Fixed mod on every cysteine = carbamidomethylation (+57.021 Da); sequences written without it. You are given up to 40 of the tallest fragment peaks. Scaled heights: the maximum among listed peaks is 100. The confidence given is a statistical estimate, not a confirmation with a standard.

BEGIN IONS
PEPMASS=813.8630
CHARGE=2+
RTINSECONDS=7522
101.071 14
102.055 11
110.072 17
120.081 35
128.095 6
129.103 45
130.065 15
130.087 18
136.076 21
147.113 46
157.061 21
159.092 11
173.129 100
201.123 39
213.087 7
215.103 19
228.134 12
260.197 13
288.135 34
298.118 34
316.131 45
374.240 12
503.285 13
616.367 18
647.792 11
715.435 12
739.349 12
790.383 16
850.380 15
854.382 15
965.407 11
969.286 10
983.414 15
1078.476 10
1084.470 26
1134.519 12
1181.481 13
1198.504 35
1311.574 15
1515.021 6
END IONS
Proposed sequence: EWLNTEDSM(+15.99)NMLK
ID confidence: 75%
Also possible: EWLNTEDSMNM(+15.99)LK, 20%
Protein match: 17-beta-hydroxysteroid dehydrogenase type 6 (HSD17B6, O14756); Protein positions: 123-135; Protein's organism: Homo sapiens
Assignments (first sequence): 102.06 [a1], 129.10 [y1-H2O], 130.09 [y1-NH3], 147.11 [y1], 159.09 [imm(W)], 228.13 [LN internal], 260.20 [y2], 288.14 [a2], 298.12 [b2-H2O], 316.13 [b2], 647.79 [y11-NH3(2+)], 739.35 [y6], 790.38 [y7-CH4SO], 854.38 [y7], 965.41 [y8-H2O], 983.41 [y8], 1084.47 [y9], 1134.52 [y10-CH4SO], 1181.48 [y10-NH3], 1198.50 [y10], 1311.57 [y11]

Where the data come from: organism=Homo sapiens. The sample: method: Q Exactive, LC-MS/MS. Fragmentation mode: HCD.